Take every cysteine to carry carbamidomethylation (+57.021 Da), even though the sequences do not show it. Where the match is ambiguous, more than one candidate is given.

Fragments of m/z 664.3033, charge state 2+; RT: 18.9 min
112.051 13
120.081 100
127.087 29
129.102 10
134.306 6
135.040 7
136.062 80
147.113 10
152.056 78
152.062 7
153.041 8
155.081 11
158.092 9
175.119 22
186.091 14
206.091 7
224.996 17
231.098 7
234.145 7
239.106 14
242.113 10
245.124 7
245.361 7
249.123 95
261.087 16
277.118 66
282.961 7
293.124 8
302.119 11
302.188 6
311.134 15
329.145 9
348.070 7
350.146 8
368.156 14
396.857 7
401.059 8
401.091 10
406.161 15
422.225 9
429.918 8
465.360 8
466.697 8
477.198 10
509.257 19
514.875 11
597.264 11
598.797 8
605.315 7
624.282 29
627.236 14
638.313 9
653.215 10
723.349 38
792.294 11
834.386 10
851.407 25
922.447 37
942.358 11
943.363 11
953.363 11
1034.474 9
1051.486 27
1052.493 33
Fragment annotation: y1 (147.113); y2 (234.145); y4 (422.225); y5 (509.257); y6 (624.282); y7 (723.349); y8 (851.407); y9 (922.447); y10 (1051.486); b2 (277.118); b3 (406.161); b4 (477.198); y1-H2O (129.102); y8-NH3 (834.386); a2 (249.123); internal-EAQ-H2O (311.134); internal-EAQ (329.145); Imm-F (120.081); y10 M+1 (1052.493)
Shortlist:
1. FEEAQVDSSTSK: 0.99
Molecular formula: C55H86N14O24
Calculated mass: 1326.5939 Da
Intensity explained: 48%
Observed mass: 1326.592 Da
Residues the ladder does not order: F1-E2, S9-T10

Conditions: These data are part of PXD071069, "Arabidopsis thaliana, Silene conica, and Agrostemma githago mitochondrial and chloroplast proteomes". Conditions of this sample: organism: Arabidopsis thaliana; strain: Col-0; material: purified chloroplasts from rosette leaves; time: about 9 weeks after sowing; medium: potting mix, short day (10 h light); extract: PreOmics iST lysis, S-trap tryptic digest. The proteins underwent trypsin digestion. Spectra from Q Exactive HF, fragmentation method HCD.